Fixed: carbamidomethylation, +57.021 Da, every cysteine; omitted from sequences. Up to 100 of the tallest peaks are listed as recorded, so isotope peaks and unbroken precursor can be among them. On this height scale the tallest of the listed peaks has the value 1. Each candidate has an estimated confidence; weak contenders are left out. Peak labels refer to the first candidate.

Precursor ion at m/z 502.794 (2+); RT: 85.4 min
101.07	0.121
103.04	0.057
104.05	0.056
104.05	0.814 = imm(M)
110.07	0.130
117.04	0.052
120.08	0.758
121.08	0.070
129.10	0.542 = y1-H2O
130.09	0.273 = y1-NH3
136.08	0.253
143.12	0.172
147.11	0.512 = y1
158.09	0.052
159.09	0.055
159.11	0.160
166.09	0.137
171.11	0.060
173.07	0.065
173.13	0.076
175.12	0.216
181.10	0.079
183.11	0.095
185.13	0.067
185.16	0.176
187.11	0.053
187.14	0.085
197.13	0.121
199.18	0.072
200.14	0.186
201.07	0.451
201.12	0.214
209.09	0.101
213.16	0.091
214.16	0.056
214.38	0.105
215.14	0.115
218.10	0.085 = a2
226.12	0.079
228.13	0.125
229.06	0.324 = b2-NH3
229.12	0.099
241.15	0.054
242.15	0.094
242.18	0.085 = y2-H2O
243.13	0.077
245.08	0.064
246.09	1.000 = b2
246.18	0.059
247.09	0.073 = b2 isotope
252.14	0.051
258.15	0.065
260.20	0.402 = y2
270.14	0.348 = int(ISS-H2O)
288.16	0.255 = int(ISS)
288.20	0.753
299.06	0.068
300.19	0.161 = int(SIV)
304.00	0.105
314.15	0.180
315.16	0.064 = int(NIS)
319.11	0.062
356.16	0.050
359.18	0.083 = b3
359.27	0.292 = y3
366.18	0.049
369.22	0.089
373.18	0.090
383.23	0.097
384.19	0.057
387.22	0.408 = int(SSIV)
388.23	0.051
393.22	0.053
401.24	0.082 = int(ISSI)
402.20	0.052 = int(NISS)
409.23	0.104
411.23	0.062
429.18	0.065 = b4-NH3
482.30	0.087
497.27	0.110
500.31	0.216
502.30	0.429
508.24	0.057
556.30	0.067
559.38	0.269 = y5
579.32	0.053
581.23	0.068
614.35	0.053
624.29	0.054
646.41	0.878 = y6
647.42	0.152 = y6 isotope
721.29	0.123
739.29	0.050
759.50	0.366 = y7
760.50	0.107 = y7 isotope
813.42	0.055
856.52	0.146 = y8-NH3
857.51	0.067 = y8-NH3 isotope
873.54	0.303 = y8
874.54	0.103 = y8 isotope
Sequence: MNISSIVIK, secure, 99%
Formula: C44H81N11O13S
Intensity explained: 49%
Bond coverage: 7 of 8
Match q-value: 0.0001
Protein's organism: Helicobacter cinaedi
Precursor neutral mass: 1003.573 Da
Order not fixed by the main ion series: S5-I6

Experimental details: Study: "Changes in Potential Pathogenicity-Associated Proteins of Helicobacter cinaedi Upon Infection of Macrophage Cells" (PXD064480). The biological source of the sample is Helicobacter cinaedi CCUG 18818 = ATCC BAA-847. The protein sample was treated with trypsin for digestion. The mass spectrometer was Q Exactive HF.